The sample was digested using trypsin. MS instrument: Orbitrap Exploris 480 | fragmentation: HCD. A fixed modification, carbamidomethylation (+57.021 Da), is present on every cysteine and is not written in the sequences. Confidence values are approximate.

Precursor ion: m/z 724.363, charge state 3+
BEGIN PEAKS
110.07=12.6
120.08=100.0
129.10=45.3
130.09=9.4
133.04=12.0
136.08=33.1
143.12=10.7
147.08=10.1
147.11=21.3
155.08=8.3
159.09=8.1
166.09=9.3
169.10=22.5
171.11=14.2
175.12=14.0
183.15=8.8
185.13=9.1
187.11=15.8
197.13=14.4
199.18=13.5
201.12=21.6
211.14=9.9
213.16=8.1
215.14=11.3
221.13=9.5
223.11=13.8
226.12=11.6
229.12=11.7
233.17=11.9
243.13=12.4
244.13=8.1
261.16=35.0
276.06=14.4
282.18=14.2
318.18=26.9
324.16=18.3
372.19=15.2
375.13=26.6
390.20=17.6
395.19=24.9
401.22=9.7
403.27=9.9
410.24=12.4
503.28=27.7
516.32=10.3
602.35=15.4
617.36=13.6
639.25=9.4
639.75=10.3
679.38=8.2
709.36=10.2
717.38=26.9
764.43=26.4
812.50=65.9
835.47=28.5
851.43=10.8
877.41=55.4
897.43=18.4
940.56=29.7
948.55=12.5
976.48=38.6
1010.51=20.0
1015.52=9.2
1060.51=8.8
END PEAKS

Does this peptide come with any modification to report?
None.

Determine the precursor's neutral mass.
2170.067 Da, the result of (m/z minus 1.00728) times 3.

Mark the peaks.
147.11 = y1 +K, 261.16 = y2 +N, 390.20 = y3 +E, 503.28 = y4 +L, 602.35 = y5 +V, 717.38 = y6 +D, 877.41 = y7 +C, 976.48 = y8 +V, 171.11 = b2 +IG, 318.18 = b3 +F, 679.38 = b6 +ITF, 851.43 = b8 +GD, 129.10 = y1-H2O, 130.09 = y1-NH3, 244.13 = y2-NH3, 372.19 = y3-H2O, 143.12 = a2, 375.13 = int. VCD, 120.08 = imm(F), 133.04 = imm(C(cam))

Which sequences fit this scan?
IGFITFGDASSVVCDVLENK
Probability correct: 0.99

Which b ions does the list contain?
b2, b3, b6 and b8.

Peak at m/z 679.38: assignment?
You are looking at b6 at m/z 679.38, which corresponds to the first 6 residues (IGFITF), charge 1+.